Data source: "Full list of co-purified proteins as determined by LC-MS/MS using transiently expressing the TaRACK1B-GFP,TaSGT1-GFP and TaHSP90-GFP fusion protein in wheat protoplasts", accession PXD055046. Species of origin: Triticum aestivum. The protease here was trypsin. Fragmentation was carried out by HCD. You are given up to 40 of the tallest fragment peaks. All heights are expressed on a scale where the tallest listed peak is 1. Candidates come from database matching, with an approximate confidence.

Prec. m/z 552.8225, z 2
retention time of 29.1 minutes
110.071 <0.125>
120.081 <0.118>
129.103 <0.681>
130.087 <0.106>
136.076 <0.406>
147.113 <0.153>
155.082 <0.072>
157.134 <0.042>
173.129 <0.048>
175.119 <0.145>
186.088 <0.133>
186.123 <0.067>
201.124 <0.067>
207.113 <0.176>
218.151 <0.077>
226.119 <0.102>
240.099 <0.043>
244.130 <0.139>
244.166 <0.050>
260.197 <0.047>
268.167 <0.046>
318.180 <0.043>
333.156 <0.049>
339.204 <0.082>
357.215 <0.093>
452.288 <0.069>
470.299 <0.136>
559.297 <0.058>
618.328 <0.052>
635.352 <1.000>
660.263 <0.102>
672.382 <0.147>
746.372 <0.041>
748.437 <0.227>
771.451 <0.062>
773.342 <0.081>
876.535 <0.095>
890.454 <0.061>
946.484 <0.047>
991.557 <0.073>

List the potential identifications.
IDKLPYSIR
Conf.: high, 99%

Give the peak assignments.
ion	m/z
Y immonium	136.08
y1	175.12
a2	201.12
internal-DK	244.13
y5(2+)	318.18
b3-18	339.20
b3	357.22
b4-18	452.29
b4	470.30
y5-17	618.33
y5	635.35
y6	748.44
y7	876.54
y8	991.56

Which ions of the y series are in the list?
y1, y5, y6, y7 and y8.

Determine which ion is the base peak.
m/z 635.352 corresponds to y5, i.e. the last 5 residues (PYSIR), charge 1+.